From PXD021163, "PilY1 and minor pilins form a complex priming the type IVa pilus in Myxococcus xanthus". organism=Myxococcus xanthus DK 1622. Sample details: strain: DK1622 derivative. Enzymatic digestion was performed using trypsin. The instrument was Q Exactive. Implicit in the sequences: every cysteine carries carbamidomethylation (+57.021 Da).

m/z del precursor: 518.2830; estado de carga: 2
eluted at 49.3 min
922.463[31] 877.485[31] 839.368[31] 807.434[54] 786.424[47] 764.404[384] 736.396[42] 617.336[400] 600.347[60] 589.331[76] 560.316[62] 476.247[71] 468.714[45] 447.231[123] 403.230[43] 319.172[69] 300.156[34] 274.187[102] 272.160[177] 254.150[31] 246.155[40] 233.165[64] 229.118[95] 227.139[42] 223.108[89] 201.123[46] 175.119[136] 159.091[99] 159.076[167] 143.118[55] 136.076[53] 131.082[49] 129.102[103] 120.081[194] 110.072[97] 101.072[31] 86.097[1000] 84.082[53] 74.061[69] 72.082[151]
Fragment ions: y1 at 175.119, y3 at 319.172, y4 at 447.231, y5 at 560.316, y6 at 617.336, y7 at 764.404, y8 at 877.485, b2 at 159.076, b3 at 272.160, b5 at 476.247, b6 at 589.331, b3-18 at 254.150, a1 at 74.061, a2 at 131.082, imm L/I at 86.097, imm Q at 101.072, imm F at 120.081
Proposed sequence: TGLFGIQGSR (confidence 0.99)
Chemical formula: C45H74N14O14
Mass error: +0.5 ppm
Explained intensity: 68%
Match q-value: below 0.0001
Source protein: Alkaline phosphatase (MXAN_1389, Q1DCH7)
Position in protein: 495-504
Species: Myxococcus xanthus
Order not shown by the fragments: T1-G2, G8-S9